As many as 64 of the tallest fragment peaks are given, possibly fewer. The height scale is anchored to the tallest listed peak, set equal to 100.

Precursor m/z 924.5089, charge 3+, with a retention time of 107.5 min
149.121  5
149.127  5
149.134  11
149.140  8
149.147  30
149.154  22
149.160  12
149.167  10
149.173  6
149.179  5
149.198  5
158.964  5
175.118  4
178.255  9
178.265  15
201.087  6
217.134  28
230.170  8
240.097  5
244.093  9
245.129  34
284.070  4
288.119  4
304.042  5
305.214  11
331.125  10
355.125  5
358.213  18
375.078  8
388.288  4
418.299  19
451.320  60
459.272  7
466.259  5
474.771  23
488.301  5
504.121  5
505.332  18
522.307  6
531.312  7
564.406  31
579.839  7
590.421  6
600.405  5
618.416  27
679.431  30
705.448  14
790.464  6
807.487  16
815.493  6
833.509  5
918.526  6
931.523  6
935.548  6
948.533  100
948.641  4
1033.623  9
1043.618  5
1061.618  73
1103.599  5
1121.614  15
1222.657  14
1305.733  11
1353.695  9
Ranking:
* (+304.21)-LSLSQDLPFLMTGEQQDLK(+304.21) (0.99)
Mods: a TMTpro tag on the N-terminus and a TMTpro tag on K19
Error: -0.8 ppm
Matched intensity: 69%
From protein: Isoform 3 of Titin (Ttn, A2ASS6-3)
Position in protein: 4719-4737
Residues whose order the peaks leave open: P8-F9, G13-E14
Assignments:
* 217.134 = PF-28 internal
* 244.093 = QD internal
* 245.129 = PF internal
* 288.119 = TGE internal
* 305.214 = intact tag
* 331.125 = SQD internal
* 358.213 = LPF internal
* 418.299 = b1
* 451.320 = y1
* 459.272 = y5-18^2
* 505.332 = b2
* 564.406 = y2
* 590.421 = a3
* 600.405 = b3-18
* 618.416 = b3
* 679.431 = y3
* 705.448 = b4
* 790.464 = y4-17
* 807.487 = y4
* 815.493 = b5-18
* 833.509 = b5
* 918.526 = y5-17
* 935.548 = y5
* 948.533 = b6
* 1033.623 = a7
* 1061.618 = b7
* 1103.599 = y7-18
* 1121.614 = y7
* 1222.657 = y8
* 1305.733 = b9
* 1353.695 = y9

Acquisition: Source species: Mus musculus. Conditions of this sample: material: heart. Cleavage enzyme: trypsin. The spectra come from Orbitrap Fusion Lumos, and fragmentation was by HCD.